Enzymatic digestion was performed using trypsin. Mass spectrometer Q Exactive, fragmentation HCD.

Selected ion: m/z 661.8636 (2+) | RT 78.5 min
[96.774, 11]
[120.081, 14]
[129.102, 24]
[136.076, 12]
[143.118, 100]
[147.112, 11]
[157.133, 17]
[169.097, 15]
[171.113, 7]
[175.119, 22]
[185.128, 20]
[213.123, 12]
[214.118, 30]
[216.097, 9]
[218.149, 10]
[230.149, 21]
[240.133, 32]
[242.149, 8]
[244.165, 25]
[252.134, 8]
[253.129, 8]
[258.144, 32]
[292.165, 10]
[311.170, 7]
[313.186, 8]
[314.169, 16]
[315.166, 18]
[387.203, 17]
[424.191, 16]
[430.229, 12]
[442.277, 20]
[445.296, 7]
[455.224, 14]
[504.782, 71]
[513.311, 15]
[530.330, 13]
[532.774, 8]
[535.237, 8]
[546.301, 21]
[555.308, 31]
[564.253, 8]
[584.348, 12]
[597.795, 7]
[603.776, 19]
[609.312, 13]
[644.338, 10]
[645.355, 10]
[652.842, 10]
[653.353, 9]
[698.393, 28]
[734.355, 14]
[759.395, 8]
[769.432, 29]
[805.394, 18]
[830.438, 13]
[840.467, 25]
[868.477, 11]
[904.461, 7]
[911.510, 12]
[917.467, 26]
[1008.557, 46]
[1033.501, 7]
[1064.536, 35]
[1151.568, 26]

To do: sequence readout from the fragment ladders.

The precursor's neutral mass is 1321.713 Da, given m/z 661.8636 and charge 2+.

y series | from C-terminus | start H2O + H+ (19.018):
y1 175.119: +156.101 = R
y(n) 442.277: +267.158 = a gap, not read here
y(n) 513.311: +71.034 = A
y(n) 584.348: +71.037 = A
y(n) 698.393: +114.045 = N
y(n) 769.432: +71.039 = A
y(n) 840.467: +71.035 = A
y(n) 911.510: +71.043 = A
y(n) 1008.557: +97.047 = P
Last y -> MH+ (whole peptide): 314.16 = tentatively K + W, order unknown

Series: b; read from: N-terminus; start: a proton (1.007):
b2 214.118: +213.111 = tentatively G + R, or N + V, order unknown
b3 315.166: +101.048 = T

Reading, N- to C-terminus: (213.111 Da)TPAAANAA(267.158 Da)R (unresolved stretches are given as masses).

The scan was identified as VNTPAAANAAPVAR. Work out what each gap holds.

Gap 213.111 -> VN (213.111)
Gap 267.158 -> PVA (267.158)
Total: 1321.710 Da calculated, 1321.713 Da from the precursor.

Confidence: 99%
Peaks accounted for: 175.119 (y1 +R), 442.277 (y4 +PVA), 513.311 (y5 +A), 584.348 (y6 +A), 698.393 (y7 +N), 769.432 (y8 +A), 840.467 (y9 +A), 911.510 (y10 +A), 1008.557 (y11 +P), 504.782 (y11²⁺), 555.308 (y12²⁺ +T), 214.118 (b2 +VN), 315.166 (b3 +T), 546.301 (y12-H2O²⁺), 653.353 (prec-NH3²⁺), 240.133 (internal PAA), 311.170 (internal PAAA)